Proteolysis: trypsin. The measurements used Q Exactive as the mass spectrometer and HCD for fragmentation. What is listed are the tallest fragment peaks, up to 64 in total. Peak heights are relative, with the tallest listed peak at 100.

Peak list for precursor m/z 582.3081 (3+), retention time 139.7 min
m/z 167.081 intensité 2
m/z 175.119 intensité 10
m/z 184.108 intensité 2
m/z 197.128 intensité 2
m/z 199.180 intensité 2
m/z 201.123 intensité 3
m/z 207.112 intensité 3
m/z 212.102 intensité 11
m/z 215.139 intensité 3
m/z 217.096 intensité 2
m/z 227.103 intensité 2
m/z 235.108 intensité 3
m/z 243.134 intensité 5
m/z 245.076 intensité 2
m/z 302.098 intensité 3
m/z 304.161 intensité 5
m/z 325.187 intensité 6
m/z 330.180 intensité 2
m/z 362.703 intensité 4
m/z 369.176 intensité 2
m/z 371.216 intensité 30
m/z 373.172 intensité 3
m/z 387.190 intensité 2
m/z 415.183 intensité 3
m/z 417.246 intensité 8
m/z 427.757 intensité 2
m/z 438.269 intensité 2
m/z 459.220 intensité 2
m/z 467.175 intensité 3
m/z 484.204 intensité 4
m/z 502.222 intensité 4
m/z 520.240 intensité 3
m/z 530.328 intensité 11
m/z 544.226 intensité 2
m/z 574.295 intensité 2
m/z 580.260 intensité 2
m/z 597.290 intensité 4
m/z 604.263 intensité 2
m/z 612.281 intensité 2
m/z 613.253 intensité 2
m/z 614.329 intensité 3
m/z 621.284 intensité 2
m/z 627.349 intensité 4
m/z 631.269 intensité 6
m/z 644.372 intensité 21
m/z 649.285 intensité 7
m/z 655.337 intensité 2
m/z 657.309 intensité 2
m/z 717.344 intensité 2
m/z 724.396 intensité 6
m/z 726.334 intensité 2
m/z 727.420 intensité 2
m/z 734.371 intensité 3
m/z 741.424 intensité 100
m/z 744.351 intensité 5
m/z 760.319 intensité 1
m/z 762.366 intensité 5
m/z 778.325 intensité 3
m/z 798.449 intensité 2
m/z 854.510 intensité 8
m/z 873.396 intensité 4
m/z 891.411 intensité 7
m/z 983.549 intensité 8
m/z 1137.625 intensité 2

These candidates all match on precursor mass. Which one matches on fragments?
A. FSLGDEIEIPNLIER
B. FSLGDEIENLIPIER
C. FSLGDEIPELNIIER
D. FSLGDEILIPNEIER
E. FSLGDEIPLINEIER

FSLGDEIEIPNLIER, option A. b and y ion matches: 15 for A, 11 for B, 10 for C, 8 for D and 8 for E.

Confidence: 0.99
Peak annotations:
175.119	y1
184.108	internal PN-CO
201.123	internal SL
207.112	a2
212.102	internal PN
215.139	internal EI-CO
217.096	b2-H2O
235.108	b2
243.134	internal EI
245.076	internal DE
302.098	internal GDE
304.161	y2
325.187	internal IPN
330.180	b3-H2O
362.703	y6-NH3^2
371.216	y6^2
373.172	internal SLGD
415.183	internal LGDE
417.246	y3
427.757	y7^2
438.269	internal IPNL
520.240	b5
530.328	y4
621.284	a6
627.349	y5-NH3
631.269	b6-H2O
644.372	y5
649.285	b6
724.396	y6-NH3
734.371	a7
741.424	y6
744.351	b7-H2O
762.366	b7
854.510	y7
873.396	b8-H2O
891.411	b8
983.549	y8